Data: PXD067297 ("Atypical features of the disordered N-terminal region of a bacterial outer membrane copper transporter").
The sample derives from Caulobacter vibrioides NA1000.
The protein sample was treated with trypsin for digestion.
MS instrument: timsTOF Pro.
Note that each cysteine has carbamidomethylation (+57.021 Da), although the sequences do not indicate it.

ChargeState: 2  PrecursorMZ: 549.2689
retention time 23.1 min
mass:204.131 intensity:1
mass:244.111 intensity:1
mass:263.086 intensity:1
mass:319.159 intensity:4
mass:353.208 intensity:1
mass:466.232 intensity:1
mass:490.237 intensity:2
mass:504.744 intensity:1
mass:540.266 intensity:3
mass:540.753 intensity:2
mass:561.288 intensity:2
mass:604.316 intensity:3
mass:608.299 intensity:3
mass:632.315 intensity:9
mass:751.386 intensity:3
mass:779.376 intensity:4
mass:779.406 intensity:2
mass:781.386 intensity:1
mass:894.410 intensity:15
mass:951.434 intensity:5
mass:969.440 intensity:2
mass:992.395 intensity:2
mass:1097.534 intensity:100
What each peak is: 204.13 (y2 +GK), 319.16 (y3 +D), 466.23 (y4 +F), 608.30 (y6 +AA), 490.24 (b4), 561.29 (b5 +A), 632.32 (b6 +A), 779.38 (b7 +F), 894.41 (b8 +D), 951.43 (b9 +G), 504.74 (y9-18^2+), 604.32 (a6), 751.39 (a7), 540.27 (p-18^2+), 540.75 (p-17^2+), 1097.53 (p)
Best candidate: ARFDAAFDGK (0.99)
Modifications: none | Molecular formula: C49H72N14O15 | Theoretical neutral mass: 1096.5302 Da | Error: -6.3 ppm | Share of listed intensity explained: 94% | Protein's organism: Caulobacter vibrioides | Neutral mass: 1096.523 Da